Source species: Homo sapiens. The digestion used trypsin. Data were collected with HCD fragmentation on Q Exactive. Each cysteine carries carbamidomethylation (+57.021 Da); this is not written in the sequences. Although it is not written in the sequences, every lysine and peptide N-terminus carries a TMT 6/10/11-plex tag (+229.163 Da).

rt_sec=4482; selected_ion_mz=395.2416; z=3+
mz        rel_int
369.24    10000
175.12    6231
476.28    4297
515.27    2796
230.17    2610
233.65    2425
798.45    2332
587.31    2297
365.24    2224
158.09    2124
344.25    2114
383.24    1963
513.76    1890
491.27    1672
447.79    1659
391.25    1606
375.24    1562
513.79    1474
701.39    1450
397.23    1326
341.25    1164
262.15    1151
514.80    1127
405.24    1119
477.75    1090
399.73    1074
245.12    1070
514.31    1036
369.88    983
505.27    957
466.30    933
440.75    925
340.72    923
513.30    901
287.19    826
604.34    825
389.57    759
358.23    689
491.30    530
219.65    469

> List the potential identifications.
{"RPPQTLSR": "very strong"}

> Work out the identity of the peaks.
ion	m/z
y1	175.12
y4	476.28
whole tag	230.17
b2-NH3++	233.65
y7	798.45
y5-NH3	587.31
y1-NH3	158.09
y3	375.24
y6	701.39
y2	262.15
b5++	405.24
y7++	399.73
y2-NH3	245.12
b2-NH3	466.30
y5	604.34
parent-NH3+++	389.57

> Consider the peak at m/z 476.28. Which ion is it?
m/z 476.28 corresponds to y4, i.e. the last 4 residues (TLSR), charge 1+.

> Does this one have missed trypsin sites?
Count: 0.

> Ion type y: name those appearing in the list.
y1, y2, y3, y4, y5, y6 and y7.